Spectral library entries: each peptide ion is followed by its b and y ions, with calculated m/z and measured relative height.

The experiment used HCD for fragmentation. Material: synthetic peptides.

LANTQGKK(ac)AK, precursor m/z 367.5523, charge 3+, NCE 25
147.113 (6) <y1>
185.128 (10) <b2>
218.150 (2) <y2>
351.219 (2) <y6^2>
388.255 (4) <y3>
401.743 (21) <y7^2>
458.764 (60) <y8^2>
494.283 (100) <y9^2>
573.372 (14) <y5>
701.430 (7) <y6>
802.478 (6) <y7>

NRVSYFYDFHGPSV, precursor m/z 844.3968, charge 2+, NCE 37
205.118 (7) <y2>
271.151 (6) <b2>
302.171 (15) <y3>
359.193 (9) <y4>
457.252 (2) <b4>
496.251 (11) <y5>
523.241 (1) <b8^2>
620.315 (5) <b5>
643.320 (4) <y6>
665.304 (4) <b10^2>
693.815 (4) <b11^2>
767.383 (11) <b6>
785.857 (2) <b13^2>
930.447 (4) <b7>
1045.474 (100) <b8>
1192.542 (24) <b9>
1329.601 (7) <b10>
1386.623 (3) <b11>

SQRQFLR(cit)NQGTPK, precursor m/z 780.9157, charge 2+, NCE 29
147.113 (5) <y1>
216.098 (2) <b2>
244.166 (100) <y2>
345.213 (7) <y3>
372.199 (8) <b3>
402.235 (3) <y4>
500.258 (2) <b4>
530.293 (5) <y5>
608.813 (3) <b10^2>
644.336 (21) <y6>
647.326 (8) <b5>
659.337 (3) <b11^2>
673.370 (4) <y11^2>
737.400 (12) <y12^2>
760.410 (18) <b6>
801.421 (2) <y7>
917.495 (14) <b7>
1031.538 (7) <b8>
1159.597 (9) <b9>
1189.632 (2) <y10>
1216.618 (7) <b10>
1317.666 (64) <b11>

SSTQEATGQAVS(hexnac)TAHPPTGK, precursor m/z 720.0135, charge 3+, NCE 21
175.071 (5) <b2>
404.178 (13) <b4>
533.220 (26) <b5>
604.257 (12) <b6>
698.857 (10) <y12^2>
705.305 (6) <b7>
727.368 (50) <y13^2>
777.892 (59) <y14^2>
813.410 (100) <y15^2>
877.931 (77) <y16^2>
941.961 (30) <y17^2>
992.485 (12) <y18^2>

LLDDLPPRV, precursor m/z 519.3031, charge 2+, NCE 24
227.175 (36) <b2>
342.202 (12) <b3>
371.240 (5) <y3>
457.229 (32) <b4>
460.764 (1) <b8^2>
462.761 (5) <y8^2>
468.293 (100) <y4>
570.313 (18) <b5>
581.377 (18) <y5>
696.404 (16) <y6>
811.431 (95) <y7>
924.515 (8) <y8>

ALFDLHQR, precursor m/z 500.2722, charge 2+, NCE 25
175.119 (5) <y1>
185.128 (27) <b2>
277.164 (6) <y4^2>
303.178 (12) <y2>
332.197 (3) <b3>
334.677 (8) <y5^2>
408.212 (100) <y6^2>
440.236 (26) <y3>
447.224 (10) <b4>
464.754 (25) <y7^2>
553.320 (21) <y4>
560.308 (2) <b5>
668.347 (39) <y5>
697.367 (4) <b6>
815.416 (63) <y6>
825.425 (3) <b7>